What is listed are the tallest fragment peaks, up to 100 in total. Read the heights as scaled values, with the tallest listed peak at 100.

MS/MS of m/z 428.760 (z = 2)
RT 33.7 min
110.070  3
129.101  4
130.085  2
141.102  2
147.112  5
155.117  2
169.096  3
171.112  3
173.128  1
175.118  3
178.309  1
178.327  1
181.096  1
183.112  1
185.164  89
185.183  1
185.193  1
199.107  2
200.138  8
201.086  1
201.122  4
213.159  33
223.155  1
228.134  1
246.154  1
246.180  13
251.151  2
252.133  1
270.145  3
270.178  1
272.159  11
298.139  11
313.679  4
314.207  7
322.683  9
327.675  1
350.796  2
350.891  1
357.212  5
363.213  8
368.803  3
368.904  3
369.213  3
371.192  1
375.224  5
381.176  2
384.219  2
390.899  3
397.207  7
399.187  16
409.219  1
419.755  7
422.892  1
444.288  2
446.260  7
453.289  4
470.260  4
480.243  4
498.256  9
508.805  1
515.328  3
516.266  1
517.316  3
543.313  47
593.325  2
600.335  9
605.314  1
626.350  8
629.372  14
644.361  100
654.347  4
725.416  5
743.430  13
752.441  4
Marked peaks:
y1-18 129.101
y1-17 130.085
internal-PA-28 141.102
y1 147.112
internal-PA 169.096
internal-TP-28 171.112
internal-VT-28 173.128
internal-TP-18 181.096
internal-VT-18 183.112
a2 185.164
internal-TP 199.107
internal-AE 201.086
internal-VT 201.122
b2 213.159
y2 246.180
internal-TPA-18 252.133
internal-TPA 270.145
y5^2 272.159
internal-PAE 298.139
y6-18^2 313.679
b3 314.207
y6^2 322.683
y3-18 357.212
y7-18^2 363.213
internal-VTPA 369.213
y3 375.224
internal-PAEV 397.207
internal-TPAE 399.187
p-18^2 419.755
y4 446.260
y5 543.313
b6-18 593.325
y6-18 626.350
y6 644.361
y7-18 725.416
y7 743.430
Potential peptides:
- LVTPAEVK - almost certain, 99%
Mods: none
Chemical formula: C39H69N9O12
Theoretical neutral mass: 855.5066 Da
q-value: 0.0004
Precursor neutral mass: 855.505 Da

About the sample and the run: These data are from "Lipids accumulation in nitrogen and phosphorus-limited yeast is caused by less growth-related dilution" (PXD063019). Species listed for the study: Yarrowia lipolytica and Rhodotorula toruloides. Digestion: trypsin. Method used for fragmentation: HCD.